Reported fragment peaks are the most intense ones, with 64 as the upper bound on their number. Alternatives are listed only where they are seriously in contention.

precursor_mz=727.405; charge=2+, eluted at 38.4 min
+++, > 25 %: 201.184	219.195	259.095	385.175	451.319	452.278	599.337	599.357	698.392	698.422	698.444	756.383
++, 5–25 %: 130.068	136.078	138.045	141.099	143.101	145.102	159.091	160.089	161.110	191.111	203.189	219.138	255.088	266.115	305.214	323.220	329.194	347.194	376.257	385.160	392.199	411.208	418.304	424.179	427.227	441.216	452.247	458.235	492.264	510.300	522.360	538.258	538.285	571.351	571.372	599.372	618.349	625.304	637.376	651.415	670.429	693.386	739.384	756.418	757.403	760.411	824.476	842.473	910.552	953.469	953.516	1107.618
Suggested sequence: [iTRAQ8plex]-FFVPPSQQSL
Confidence in the match: probable, 95%
Mods: an iTRAQ 8-plex tag on the N-terminus | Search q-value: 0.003 | Neutral mass: 1452.795 Da | Peptide ends: one end was not made by the enzyme | Residues whose order the peaks leave open: P4-Q7, S9-L10
Fragment assignments:
| m/z | ion |
|---|---|
| 219.138 | y2+ |
| 305.214 | whole tag |
| 347.194 | y3+ |
| 452.278 | b1+ |
| 571.351 | a2+ |
| 599.357 | b2+ |
| 670.429 | a3+ |
| 698.422 | b3+ |
| 756.383 | y7+ |
| 1107.618 | b7+ |

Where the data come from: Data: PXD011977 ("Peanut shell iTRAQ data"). Derived from Arachis hypogaea. Experimental condition: run type: fraction series; material: shell; extract: high-pH reversed-phase peptide fraction; itraq channels: mixed treatment conditions. Protein digestion was performed with trypsin. Instrument used: TripleTOF 5600.